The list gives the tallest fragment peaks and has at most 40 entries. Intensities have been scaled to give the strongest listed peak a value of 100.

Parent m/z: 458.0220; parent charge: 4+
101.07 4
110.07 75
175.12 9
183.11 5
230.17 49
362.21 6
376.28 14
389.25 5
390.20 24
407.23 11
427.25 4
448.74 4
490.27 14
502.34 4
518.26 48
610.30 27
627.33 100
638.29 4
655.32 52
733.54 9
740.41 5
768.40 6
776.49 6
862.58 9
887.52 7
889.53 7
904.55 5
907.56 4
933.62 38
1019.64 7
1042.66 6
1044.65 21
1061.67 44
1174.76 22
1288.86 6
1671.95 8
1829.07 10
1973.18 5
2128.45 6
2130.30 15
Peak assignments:
| m/z | ion |
|---|---|
| 376.28 | y1 |
| 733.54 | y2 |
| 862.58 | y3 |
| 933.62 | y4 |
| 1061.67 | y5 |
| 1174.76 | y6 |
| 390.20 | b1 |
| 518.26 | b2 |
| 655.32 | b3 |
| 768.40 | b4 |
| 448.74 | b5²⁺ |
| 1044.65 | y5-NH3 |
| 638.29 | b3-NH3 |
| 362.21 | a1 |
| 490.27 | a2 |
| 627.33 | a3 |
| 740.41 | a4 |
| 1829.07 | p |
| 101.07 | immonium Q |
| 110.07 | immonium H |
| 230.17 | whole tag |
Suggested sequence: [TMT6plex]-C[Carbamidomethyl]QHLQAEK[TMT6plex]K[TMT6plex]
Certainty: very high
PTMs: a TMT 6/10/11-plex tag on the N-terminus, carbamidomethylation on C1, a TMT 6/10/11-plex tag on K8 and a TMT 6/10/11-plex tag on K9; Monoisotopic mass: 1828.0598 Da; Error: -0.5 ppm; Bonds covered: 8 of 8; Taxon: Homo sapiens; Observed mass: 1828.059 Da

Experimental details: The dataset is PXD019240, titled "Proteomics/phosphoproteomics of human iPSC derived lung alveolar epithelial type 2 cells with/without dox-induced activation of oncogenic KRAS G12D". Species of origin: Homo sapiens. Conditions of this sample: strain: iPSC line with NKX2-1 GFP and SFTPC tdTomato reporters; material: iPSC-derived alveolar epithelial type 2 cells; genotype: doxycycline-inducible KRAS G12D in AAVS1; extract: whole proteome; tmt mix: doxycycline vs vehicle. The proteins had been digested by trypsin. Spectrometer: Q Exactive HF-X. These are deconvoluted peaks, so an ion of higher charge, the precursor included, can appear at its 1+ m/z.